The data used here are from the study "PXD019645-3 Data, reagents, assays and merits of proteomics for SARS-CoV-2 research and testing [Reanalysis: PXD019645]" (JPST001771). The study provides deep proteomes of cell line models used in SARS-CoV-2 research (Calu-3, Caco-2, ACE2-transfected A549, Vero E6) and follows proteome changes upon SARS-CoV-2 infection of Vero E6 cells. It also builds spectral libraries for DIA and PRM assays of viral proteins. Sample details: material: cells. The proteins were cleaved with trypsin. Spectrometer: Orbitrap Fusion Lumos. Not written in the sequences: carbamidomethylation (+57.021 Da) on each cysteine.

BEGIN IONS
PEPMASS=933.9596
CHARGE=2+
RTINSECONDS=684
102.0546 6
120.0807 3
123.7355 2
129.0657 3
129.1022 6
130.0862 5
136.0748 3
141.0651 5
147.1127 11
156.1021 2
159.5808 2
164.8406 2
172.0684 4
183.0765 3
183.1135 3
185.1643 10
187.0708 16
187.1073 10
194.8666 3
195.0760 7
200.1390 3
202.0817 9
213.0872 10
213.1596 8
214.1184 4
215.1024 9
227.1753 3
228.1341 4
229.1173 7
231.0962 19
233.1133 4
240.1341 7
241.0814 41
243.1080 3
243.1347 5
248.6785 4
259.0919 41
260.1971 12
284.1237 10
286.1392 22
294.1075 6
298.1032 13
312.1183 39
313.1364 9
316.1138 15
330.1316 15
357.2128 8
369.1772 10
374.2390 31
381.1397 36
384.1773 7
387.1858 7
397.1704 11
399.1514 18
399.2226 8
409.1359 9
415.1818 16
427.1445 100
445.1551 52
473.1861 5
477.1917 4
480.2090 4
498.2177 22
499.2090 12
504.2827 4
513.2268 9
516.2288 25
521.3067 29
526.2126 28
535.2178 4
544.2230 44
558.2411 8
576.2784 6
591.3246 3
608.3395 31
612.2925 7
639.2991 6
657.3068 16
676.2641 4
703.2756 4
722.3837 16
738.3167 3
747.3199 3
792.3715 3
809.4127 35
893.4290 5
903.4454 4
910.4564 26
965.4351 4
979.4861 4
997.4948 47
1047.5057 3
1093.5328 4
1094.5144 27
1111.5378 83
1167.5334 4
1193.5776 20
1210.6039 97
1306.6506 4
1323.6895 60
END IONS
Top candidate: EEADVIVNSTSNSFNLK
Probability correct: 0.99
Lower-ranked matches: -
PTMs: none | Molecular formula: C79H127N21O31 | Precursor mass error: +2.1 ppm | Matched intensity: 78% | Cleavages seen: 15 of 16 | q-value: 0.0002
Annotated peaks:
102.0546,a1
120.0807,Imm-F
129.1022,y1-18
130.0862,y1-17
147.1127,y1
185.1643,VI-28 internal
187.0708,AD internal
187.1073,DV-28 internal
200.1390,NL-28 internal
202.0817,NS internal
213.1596,VI internal
214.1184,VN internal
215.1024,DV internal
228.1341,NL internal
231.0962,a2
241.0814,b2-18
259.0919,b2
260.1971,y2
286.1392,ADV internal
298.1032,EAD-18 internal
312.1183,b3-18
316.1138,EAD internal
330.1316,b3
357.2128,y3-17
374.2390,y3
399.2226,ADVI internal
415.1818,EADV internal
427.1445,b4-18
445.1551,b4
504.2827,y4-17
516.2288,a5
521.3067,y4
526.2126,b5-18
544.2230,b5
608.3395,y5
639.2991,b6-18
657.3068,b6
722.3837,y6
809.4127,y7
893.4290,y8-17
910.4564,y8
979.4861,y9-18
997.4948,y9
1093.5328,y10-18
1094.5144,y10-17
1111.5378,y10
1193.5776,y11-17
1210.6039,y11
1306.6506,y12-17
1323.6895,y12